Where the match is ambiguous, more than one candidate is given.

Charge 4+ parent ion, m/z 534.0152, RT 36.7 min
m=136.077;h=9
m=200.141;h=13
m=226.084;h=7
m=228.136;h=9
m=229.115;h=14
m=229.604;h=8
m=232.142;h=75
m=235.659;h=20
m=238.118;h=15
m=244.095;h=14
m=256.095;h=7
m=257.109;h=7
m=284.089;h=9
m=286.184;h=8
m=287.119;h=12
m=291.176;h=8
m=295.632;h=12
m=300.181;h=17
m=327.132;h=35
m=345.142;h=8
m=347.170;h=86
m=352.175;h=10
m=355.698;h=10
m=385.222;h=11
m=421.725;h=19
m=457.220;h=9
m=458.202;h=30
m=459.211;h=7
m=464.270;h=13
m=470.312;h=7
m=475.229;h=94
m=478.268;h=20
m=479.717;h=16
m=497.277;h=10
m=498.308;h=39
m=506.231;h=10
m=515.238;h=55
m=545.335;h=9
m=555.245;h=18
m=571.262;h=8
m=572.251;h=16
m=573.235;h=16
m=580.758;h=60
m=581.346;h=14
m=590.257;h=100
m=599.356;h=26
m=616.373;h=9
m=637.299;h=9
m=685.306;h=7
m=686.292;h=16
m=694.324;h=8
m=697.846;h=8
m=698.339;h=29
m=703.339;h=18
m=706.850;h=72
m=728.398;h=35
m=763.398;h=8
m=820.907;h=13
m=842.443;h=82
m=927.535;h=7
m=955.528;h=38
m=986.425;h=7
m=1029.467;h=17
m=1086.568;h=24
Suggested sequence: VREITENLMATGDLDQDGR (99%)
Formula: C86H145N27O34S
From protein: Plastin-2 (LCP1, P13796)
Location: 50-68
Precursor neutral mass: 2132.032 Da
Fragment ions: 200.141 internal-NL-CO, 226.084 internal-EN-H2O, 228.136 internal-NL, 229.115 y4-H2O^2, 229.604 y4-NH3^2, 232.142 y2, 238.118 y4^2, 244.095 internal-EN, 287.119 y5-NH3^2, 291.176 b5-H2O^2, 295.632 y5^2, 300.181 b5^2, 327.132 internal-TEN-H2O, 345.142 internal-TEN, 347.170 y3, 352.175 y6^2, 355.698 b6-H2O^2, 385.222 b3, 421.725 b7^2, 457.220 y4-H2O, 458.202 y4-NH3, 470.312 a4, 475.229 y4, 478.268 b8^2, 479.717 y9-H2O^2, 498.308 b4, 515.238 y10-H2O^2, 572.251 y5-H2O, 573.235 y5-NH3, 580.758 y11-H2O^2, 581.346 b5-H2O, 590.257 y5, 599.356 b5, 637.299 y12-H2O^2, 694.324 y13-H2O^2, 703.339 y6, 706.850 b13-H2O^2, 728.398 b6, 763.398 b14-H2O^2, 820.907 b15-H2O^2, 842.443 b7, 927.535 a8, 955.528 b8, 1029.467 y10-H2O, 1086.568 b9

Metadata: The sample is from Homo sapiens. Protease used: trypsin. Fragmentation = HCD.